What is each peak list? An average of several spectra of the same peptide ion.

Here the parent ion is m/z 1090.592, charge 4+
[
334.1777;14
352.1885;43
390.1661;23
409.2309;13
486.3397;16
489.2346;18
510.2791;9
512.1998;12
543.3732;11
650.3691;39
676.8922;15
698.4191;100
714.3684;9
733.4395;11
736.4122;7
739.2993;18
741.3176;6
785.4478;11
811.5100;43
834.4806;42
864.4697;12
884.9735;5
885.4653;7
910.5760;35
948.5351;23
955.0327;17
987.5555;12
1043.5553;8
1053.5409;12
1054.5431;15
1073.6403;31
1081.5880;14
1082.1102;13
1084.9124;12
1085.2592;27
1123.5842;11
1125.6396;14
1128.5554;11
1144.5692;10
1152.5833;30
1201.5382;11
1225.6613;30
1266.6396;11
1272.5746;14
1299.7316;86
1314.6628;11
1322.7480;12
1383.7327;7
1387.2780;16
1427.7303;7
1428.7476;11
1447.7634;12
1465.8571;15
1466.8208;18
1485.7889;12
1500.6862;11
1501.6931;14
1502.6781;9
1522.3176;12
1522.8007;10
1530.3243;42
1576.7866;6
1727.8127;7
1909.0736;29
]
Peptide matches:
#1 LKEDVLKEAVNLIQSLDPRPGQSIQ(+0.98)TGEPEYVIPDVLVR, toss-up, 45%
#2 LKEDVLKEAVNLIQSLDPRPGQ(+0.98)SIQTGEPEYVIPDVLVR, long shot, 20%
#3 LKEDVLKEAVN(+0.98)LIQSLDPRPGQSIQTGEPEYVIPDVLVR, long shot, 15%
#4 LKEDVLKEAVNLIQ(+0.98)SLDPRPGQSIQTGEPEYVIPDVLVR, long shot, 5%
The site of the modification is ambiguous.
Protein's organism: Escherichia coli
Marked peaks for the first candidate: internal PEY = 390.1661, y4 = 486.3397, internal PEYV = 489.2346, y11²⁺ = 650.3691, b12²⁺ = 676.8922, b6 = 698.4191, b13²⁺ = 733.4395, y7 = 811.5100, y8 = 910.5760, b17²⁺ = 955.0327, y9 = 1073.6403, b19²⁺ = 1081.5880, b10 = 1125.6396, y11 = 1299.7316, b24²⁺ = 1322.7480, y25²⁺ = 1383.7327, b25²⁺ = 1387.2780, y12 = 1428.7476, y26²⁺ = 1447.7634, b13 = 1465.8571, y13 = 1485.7889, b28-NH3²⁺ = 1522.3176, b28-NH3²⁺ 13C = 1522.8007, b17 = 1909.0736

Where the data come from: The sample originates from Escherichia coli. Peptide fragmentation: HCD.